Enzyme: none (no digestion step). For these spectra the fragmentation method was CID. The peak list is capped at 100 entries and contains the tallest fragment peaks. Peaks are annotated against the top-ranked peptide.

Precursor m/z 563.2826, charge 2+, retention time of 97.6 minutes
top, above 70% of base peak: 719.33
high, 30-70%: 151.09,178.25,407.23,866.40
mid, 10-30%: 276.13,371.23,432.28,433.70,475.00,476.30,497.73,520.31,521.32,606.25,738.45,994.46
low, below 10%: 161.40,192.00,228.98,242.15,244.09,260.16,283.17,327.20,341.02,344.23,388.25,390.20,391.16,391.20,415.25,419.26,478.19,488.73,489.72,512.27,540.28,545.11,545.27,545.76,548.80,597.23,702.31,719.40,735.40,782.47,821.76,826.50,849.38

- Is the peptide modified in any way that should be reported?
  None.

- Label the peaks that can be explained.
  260.16 = y2 +QL, 407.23 = y3 +F, 520.31 = y4 +I, 735.40 = y6 +SQ, 244.09 = b2 +NE, 391.16 = b3 +F, 478.19 = b4 +S, 606.25 = b5 +Q, 719.33 = b6 +I, 866.40 = b7 +F, 994.46 = b8 +Q, 242.15 = y2-H2O, 390.20 = y3-NH3, 702.31 = b6-NH3, 849.38 = b7-NH3, 276.13 = internal-FQ

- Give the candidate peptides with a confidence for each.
  #1 NEFSQIFQL (99%)

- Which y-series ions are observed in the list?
  y2, y3, y4 and y6.